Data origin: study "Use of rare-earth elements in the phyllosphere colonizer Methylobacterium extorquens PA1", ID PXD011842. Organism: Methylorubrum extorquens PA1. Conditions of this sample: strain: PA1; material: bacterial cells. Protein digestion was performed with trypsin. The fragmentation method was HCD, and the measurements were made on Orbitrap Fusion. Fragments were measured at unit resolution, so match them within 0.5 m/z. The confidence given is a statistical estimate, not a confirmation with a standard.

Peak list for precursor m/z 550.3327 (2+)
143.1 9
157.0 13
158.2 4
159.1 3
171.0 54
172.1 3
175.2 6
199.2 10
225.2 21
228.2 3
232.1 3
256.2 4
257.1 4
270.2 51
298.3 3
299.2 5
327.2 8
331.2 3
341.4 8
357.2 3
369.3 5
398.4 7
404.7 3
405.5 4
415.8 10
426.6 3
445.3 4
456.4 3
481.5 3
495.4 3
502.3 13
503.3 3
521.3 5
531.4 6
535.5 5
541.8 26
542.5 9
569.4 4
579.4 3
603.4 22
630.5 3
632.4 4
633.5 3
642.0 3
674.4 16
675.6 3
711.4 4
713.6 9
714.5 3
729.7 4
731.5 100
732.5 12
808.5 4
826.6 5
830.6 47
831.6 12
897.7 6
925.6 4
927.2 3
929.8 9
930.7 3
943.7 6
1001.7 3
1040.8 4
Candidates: {"RIVAEGLSVR": "high"}
PTMs: none; Chemical formula: C47H86N16O14; Calculated monoisotopic mass: 1098.6509 Da; Intensity explained: 45%; Bonds covered: 6 of 9; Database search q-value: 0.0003; Neutral mass: 1098.651 Da; Order taken from the database: A4-E5, G6-S8
Marked peaks: 175.2 -> y1, 531.4 -> y5, 731.5 -> y7, 830.6 -> y8, 415.8 -> y8(2+), 943.7 -> y9, 270.2 -> b2, 369.3 -> b3, 569.4 -> b5, 826.6 -> b8, 256.2 -> y2-H2O, 456.4 -> y4-H2O, 808.5 -> b8-H2O, 341.4 -> a3, 732.5 -> y7+i, 831.6 -> y8+i